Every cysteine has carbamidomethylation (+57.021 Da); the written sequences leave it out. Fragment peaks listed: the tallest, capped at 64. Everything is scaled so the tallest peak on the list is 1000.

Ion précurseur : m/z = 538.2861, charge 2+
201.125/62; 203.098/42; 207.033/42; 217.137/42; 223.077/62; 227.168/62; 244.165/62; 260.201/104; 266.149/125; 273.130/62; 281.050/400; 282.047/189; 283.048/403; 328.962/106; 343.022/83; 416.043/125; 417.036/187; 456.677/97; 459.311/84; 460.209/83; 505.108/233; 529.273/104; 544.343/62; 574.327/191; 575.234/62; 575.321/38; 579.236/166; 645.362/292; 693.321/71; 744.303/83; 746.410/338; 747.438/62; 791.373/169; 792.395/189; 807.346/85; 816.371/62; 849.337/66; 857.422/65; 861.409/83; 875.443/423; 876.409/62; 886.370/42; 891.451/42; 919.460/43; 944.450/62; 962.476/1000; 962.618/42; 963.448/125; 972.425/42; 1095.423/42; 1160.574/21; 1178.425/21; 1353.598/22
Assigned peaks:
mz,ion
260.201,y2 +LK
574.327,y5 +DAQ
645.362,y6 +A
746.410,y7 +T
875.443,y8 +E
962.476,y9 +S
201.125,b2 +IS
816.371,b8
857.422,y8-H2O
944.450,y9-H2O
529.273,p-H2O++
Leading candidate: ISETADAQLK
Posterior probability: 99%
PTMs: none; Molecular formula: C45H78N12O18; Calculated monoisotopic mass: 1074.5557 Da; Precursor mass error: +1.8 ppm; Matched intensity: 40%; Backbone bonds with an ion: 6 of 9; Order not fixed by the main ion series: D6-Q8, L9-K10

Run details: The biological material was derived from Oncorhynchus mykiss. The sample: material: posterior intestinal mucosa; treatment: Yersinia ruckeri biotype 1 (CSF007-82) bath exposure; time: 3 days post exposure; extract: FASP tryptic digest. Protease for the digest: trypsin. Tandem mass spectra were obtained on TripleTOF 5600.